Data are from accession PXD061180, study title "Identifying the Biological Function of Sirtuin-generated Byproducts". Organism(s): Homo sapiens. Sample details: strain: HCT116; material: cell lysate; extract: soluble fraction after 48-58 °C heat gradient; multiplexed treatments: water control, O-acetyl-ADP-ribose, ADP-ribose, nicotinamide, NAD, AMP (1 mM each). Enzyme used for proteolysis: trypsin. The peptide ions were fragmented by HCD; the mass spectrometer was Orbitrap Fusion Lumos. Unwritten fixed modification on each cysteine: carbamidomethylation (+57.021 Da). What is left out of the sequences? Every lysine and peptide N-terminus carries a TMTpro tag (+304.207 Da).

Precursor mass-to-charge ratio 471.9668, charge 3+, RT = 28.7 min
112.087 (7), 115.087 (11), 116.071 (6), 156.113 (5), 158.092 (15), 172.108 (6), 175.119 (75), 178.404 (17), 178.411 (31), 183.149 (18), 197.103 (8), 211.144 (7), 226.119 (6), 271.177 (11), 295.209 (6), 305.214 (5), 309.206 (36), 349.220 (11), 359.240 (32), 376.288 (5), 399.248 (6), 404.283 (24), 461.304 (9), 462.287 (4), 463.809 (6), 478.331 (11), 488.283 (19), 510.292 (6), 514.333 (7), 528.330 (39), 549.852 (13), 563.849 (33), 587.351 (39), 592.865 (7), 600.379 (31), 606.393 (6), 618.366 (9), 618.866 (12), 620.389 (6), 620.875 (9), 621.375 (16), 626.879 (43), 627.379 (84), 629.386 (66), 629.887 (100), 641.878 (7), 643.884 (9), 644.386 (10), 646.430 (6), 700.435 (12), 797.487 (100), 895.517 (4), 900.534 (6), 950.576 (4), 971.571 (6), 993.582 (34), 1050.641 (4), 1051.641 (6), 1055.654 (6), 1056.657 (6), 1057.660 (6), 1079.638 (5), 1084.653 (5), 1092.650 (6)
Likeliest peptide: VGRPIVEALR, 99%
Modified residues: only the fixed ones
Calculated mass: 1412.8788 Da
Precursor error: -0.2 ppm
Backbone bonds with an ion: 9 of 9
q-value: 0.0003
From protein: Gem-associated protein 4 (GEMIN4, P57678)
Species: Homo sapiens
Precursor neutral mass: 1412.879 Da
Fragment ions: immonium R-17 = 112.087, y1-17 = 158.092, y1 = 175.119, int PI-28 = 183.149, int PI = 211.144, y2-17 = 271.177, whole tag = 305.214, b3^2 = 309.206, b4-17^2 = 349.220, y3 = 359.240, a1 = 376.288, y7^2 = 399.248, b1 = 404.283, b2 = 461.304, b6^2 = 463.809, y4 = 488.283, int PIVEA = 510.292, b7^2 = 528.330, b8^2 = 563.849, y5 = 587.351, b3-17 = 600.379, b9^2 = 620.389, y6 = 700.435, y7 = 797.487, y9-17 = 993.582, b7 = 1055.654, b7 iso1 = 1056.657, b7 iso2 = 1057.660